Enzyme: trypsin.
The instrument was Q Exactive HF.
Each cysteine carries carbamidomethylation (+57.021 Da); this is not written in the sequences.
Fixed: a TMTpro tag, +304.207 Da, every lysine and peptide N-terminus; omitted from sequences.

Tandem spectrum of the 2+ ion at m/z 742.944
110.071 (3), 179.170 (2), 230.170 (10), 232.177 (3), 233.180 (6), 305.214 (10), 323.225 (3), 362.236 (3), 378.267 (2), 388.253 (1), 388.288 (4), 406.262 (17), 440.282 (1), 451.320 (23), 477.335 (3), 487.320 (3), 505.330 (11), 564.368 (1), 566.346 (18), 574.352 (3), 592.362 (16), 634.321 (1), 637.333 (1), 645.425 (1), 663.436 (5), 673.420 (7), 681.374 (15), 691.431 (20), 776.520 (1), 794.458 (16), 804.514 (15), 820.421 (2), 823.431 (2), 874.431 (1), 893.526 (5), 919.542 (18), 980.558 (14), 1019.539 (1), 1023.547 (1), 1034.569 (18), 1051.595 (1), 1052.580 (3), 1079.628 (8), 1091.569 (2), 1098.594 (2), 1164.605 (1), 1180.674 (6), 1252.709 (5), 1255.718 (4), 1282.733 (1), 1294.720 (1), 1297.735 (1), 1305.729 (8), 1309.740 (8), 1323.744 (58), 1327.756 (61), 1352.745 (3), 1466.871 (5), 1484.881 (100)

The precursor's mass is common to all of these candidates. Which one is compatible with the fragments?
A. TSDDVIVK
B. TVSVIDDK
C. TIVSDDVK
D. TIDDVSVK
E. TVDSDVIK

Choice B (TVSVIDDK). Matched b and y ions per candidate: 4 for A, 14 for B, 4 for C, 4 for D and 6 for E.

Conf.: confident
Labelled peaks:
tag ion: 305.21
a1: 378.27
b1: 406.26
y1: 451.32
a2: 477.34
b2-H2O: 487.32
b2: 505.33
a3: 564.37
y2: 566.35
b3-H2O: 574.35
b3: 592.36
a4: 663.44
b4-H2O: 673.42
y3: 681.37
b4: 691.43
a5: 776.52
y4: 794.46
b5: 804.51
y5: 893.53
b6: 919.54
y6: 980.56
b7: 1034.57
y7: 1079.63
precursor: 1484.88